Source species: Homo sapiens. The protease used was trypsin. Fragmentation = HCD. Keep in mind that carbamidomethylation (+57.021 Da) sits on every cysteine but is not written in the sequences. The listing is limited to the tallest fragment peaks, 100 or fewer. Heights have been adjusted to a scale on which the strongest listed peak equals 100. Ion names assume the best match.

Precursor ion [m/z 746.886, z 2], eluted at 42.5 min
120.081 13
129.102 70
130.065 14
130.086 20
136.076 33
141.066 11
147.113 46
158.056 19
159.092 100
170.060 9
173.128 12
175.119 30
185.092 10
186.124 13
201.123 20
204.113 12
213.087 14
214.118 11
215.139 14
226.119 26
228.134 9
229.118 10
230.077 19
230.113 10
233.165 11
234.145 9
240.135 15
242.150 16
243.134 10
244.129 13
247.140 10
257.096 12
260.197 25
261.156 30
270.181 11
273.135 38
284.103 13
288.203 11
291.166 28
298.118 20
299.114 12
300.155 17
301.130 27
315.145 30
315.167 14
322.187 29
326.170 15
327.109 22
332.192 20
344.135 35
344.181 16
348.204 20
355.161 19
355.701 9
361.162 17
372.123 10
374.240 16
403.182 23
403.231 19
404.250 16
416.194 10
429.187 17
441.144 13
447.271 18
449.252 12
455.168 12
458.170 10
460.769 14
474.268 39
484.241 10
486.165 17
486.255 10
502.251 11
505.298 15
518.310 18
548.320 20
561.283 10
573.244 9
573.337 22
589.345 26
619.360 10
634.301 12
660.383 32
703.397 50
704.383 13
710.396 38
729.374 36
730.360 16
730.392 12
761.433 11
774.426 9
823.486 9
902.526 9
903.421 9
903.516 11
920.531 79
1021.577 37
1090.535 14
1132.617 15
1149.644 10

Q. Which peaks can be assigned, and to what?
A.
147.11 → y1
261.16 → y2
332.19 → y3
403.23 → y4
474.27 → y5
573.34 → y6
710.40 → y7
355.70 → y7^2+
823.49 → y8
920.53 → y9
460.77 → y9^2+
1021.58 → y10
1149.64 → y11
158.06 → b1
344.14 → b2
573.24 → b4
1090.54 → b9
129.10 → y1-H2O
130.09 → y1-NH3
244.13 → y2-NH3
315.17 → y3-NH3
903.52 → y9-NH3
1132.62 → y11-NH3
327.11 → b2-NH3
455.17 → b3-NH3
903.42 → b7-NH3
214.12 → int. AAA
242.15 → int. VAA
348.20 → int. PLH
416.19 → int. WQT
447.27 → int. PLHV
449.25 → int. TPLH
518.31 → int. PLHVA
589.35 → int. PLHVAA
159.09 → imm. W

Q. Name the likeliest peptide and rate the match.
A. (carb)-NWQTPLHVAAANK (99%)

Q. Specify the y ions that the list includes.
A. y1, y2, y3, y4, y5, y6, y7, y8, y9, y10 and y11.

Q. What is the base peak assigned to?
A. m/z: 159.092 | Ion: imm. W | Description: the immonium ion of tryptophan

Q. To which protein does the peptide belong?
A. Serine/threonine-protein phosphatase 6 regulatory ankyrin repeat subunit B (ANKRD44, Q8N8A2), residues 106 to 118.

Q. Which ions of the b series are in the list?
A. b1, b2, b4 and b9.